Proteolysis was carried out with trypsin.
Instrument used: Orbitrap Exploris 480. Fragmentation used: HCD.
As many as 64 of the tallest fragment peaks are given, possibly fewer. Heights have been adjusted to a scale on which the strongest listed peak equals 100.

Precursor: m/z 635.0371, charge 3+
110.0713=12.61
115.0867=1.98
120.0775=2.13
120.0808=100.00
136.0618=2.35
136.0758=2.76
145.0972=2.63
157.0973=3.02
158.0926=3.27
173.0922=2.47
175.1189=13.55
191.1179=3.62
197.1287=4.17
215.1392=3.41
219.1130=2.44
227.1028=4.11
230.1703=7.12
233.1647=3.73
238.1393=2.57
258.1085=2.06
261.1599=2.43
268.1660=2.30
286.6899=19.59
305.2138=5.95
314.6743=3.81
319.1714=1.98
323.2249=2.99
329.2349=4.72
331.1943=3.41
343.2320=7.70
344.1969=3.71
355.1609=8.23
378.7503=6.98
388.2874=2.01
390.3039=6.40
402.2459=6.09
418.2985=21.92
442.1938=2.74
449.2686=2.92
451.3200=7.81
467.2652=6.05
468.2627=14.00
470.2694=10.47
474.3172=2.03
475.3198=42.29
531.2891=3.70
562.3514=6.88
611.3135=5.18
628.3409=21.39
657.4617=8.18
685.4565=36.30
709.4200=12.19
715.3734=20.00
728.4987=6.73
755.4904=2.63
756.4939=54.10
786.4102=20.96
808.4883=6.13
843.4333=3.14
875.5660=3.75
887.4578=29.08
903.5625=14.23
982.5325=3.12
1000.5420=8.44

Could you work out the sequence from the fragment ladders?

The uncharged mass of the precursor at m/z 635.0371 (3+) is 1902.089 Da.

y ladder, read from the C-terminal end, beginning with water plus a proton (19.018):
y1 175.1189: +156.1011 = R
y3 402.2459: +227.1270 = a gap, perhaps A + R, or L/I + N, or Q + V
y4 531.2891: +129.0432 = E
y5 628.3409: +97.0518 = P
y6 715.3734: +87.0325 = S
y7 786.4102: +71.0368 = A
y8 887.4578: +101.0476 = T
y9 1000.5420: +113.0842 = L/I
MH+ - last y ion: 902.55 = a gap that this step does not resolve

The b series goes from the N-terminus, and its starting value is a proton (1.007):
b1 418.2985: +417.2912 = L/I with the terminal +304.21
b2 475.3198: +57.0213 = G
b4 685.4565: +210.1367 = a gap, perhaps L/I + P
b5 756.4939: +71.0374 = A
b6 903.5625: +147.0686 = F

From these steps alone: [TMTpro]-LG(210.1367 Da)AFLTASPE(227.1270 Da)R. Read L as L or I.

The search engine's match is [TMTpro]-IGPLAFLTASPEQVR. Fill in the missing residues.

- PL: calculated 210.137, observed 210.1367
- QV: calculated 227.127, observed 227.1270
Peptide mass: 1902.090 Da (calculated).

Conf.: near certain
Ion assignments: y1+ (175.1189); y3+ (402.2459); y4+ (531.2891); y5+ (628.3409); y5++ (314.6743); y6+ (715.3734); y7+ (786.4102); y8+ (887.4578); y9+ (1000.5420); b1+ (418.2985); b2+ (475.3198); b4+ (685.4565); b5+ (756.4939); b6+ (903.5625); y1-NH3+ (158.0926); y5-NH3+ (611.3135); y9-H2O+ (982.5325); a1+ (390.3039); a4+ (657.4617); a5+ (728.4987); a6+ (875.5660); int(TA-CO) (145.0972); int(TA) (173.0922); int(AF-CO) (191.1179); int(LT-H2O) (197.1287); int(LT) (215.1392); int(AF) (219.1130); int(PE) (227.1028); int(FL-CO) (233.1647); int(EQ) (258.1085); int(FL) (261.1599); int(GPL) (268.1660); int(PEQ) (355.1609); int(SPEQ) (442.1938); immonium F (120.0808); intact tag (305.2138)